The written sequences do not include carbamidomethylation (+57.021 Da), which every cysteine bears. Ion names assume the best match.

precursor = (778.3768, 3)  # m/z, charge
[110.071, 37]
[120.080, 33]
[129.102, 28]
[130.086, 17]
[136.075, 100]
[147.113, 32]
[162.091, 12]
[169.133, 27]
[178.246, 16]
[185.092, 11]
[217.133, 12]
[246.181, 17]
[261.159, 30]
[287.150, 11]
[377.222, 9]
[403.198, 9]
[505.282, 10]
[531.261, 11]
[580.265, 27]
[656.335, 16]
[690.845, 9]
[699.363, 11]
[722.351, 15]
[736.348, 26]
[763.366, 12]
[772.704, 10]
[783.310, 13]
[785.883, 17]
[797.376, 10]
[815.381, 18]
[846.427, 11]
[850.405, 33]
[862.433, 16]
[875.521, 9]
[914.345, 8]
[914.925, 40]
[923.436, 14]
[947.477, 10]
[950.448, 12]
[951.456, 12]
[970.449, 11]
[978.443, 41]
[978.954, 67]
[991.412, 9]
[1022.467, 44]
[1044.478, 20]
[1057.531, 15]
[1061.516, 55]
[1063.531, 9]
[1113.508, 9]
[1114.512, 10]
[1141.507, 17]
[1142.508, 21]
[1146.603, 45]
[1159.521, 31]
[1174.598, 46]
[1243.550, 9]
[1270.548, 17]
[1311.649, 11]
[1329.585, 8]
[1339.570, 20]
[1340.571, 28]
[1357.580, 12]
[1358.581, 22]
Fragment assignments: {"147.113": "y1", "246.181": "y2", "377.222": "y3", "505.282": "y4", "763.366": "y6", "862.433": "y7", "1022.467": "y8", "1159.521": "y9", "580.265": "y9^2+", "699.363": "b6", "846.427": "b7", "947.477": "b8", "1061.516": "b9", "531.261": "b9^2+", "1174.598": "b10", "1311.649": "b11", "656.335": "b11^2+", "736.348": "b12^2+", "785.883": "b13^2+", "850.405": "b14^2+", "914.925": "b15^2+", "978.954": "b16^2+", "1044.478": "b17^2+", "129.102": "y1-H2O", "130.086": "y1-NH3", "1141.507": "y9-H2O", "1142.508": "y9-NH3", "970.449": "b16-NH3^2+", "1146.603": "a10", "772.704": "p-NH3^3+", "110.071": "imm H", "120.080": "imm F"}
Peptide candidates:
1. ALRDWGFTNIHCVEEQMVK (prob. 99%)
Molecular formula: C102H157N29O30S2 | Precursor error: -0.3 ppm | Share of listed intensity explained: 59% | Bond coverage: 13 of 18 | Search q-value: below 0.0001

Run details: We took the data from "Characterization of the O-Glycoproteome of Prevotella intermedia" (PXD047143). The biological material was derived from Prevotella intermedia ATCC 25611 = DSM 20706. Sample conditions: strain: ATCC 25611. The peptides result from digestion with trypsin. Instrument for these spectra: Orbitrap Fusion Lumos.